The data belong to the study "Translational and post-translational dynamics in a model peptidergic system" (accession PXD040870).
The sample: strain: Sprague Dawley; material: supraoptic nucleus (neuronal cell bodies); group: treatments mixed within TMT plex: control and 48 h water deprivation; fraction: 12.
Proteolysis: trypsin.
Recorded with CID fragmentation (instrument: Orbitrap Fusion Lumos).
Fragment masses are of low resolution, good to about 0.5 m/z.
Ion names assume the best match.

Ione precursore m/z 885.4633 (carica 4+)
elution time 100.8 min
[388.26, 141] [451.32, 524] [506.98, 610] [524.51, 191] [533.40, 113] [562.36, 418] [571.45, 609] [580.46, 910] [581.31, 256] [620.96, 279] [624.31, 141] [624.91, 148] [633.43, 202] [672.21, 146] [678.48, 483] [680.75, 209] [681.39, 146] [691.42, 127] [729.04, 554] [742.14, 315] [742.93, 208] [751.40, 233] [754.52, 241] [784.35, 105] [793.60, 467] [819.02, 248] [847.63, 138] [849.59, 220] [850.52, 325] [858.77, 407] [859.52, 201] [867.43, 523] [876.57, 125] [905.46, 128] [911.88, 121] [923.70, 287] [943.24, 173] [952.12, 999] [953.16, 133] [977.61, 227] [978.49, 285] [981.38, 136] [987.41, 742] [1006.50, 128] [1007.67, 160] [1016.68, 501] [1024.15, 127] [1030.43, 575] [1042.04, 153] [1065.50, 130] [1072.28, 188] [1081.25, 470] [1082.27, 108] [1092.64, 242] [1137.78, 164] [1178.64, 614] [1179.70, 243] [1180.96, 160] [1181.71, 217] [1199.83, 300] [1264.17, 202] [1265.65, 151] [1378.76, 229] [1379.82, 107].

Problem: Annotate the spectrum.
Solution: 451.32: y1 | 506.98: y3^2+ | 562.36: y2-H2O | 571.45: y4^2+ | 580.46: y2 | 581.31: y2 isotope | 620.96: y5^2+ | 678.48: y6^2+ or y12^3+ | 729.04: y7^2+ | 751.40: b4 | 754.52: b11^2+ | 793.60: y8^2+ | 819.02: b12^2+ | 847.63: b13^2+ | 850.52: b5 | 911.88: b14^2+ | 923.70: y10^2+ | 952.12: y11^2+ | 977.61: b15^2+ | 978.49: b6 | 1007.67: y12-H2O^2+ | 1016.68: y12^2+ | 1042.04: b16^2+ | 1065.50: b7 | 1081.25: y13^2+ | 1092.64: b17^2+ | 1137.78: y14^2+ | 1178.64: b8 | 1179.70: b8 isotope | 1199.83: b19^2+ | 1264.17: b20^2+ | 1265.65: b9 | 1378.76: b10 | 1379.82: b10 isotope

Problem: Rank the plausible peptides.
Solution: (tmtpro)-ESTEVQSLSLEEGEMETDVEK(tmtpro)EK(tmtpro), near certain, 99%

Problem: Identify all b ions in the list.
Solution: b4, b5, b6, b7, b8, b9, b10, b11, b12, b13, b14, b15, b16, b17, b19 and b20.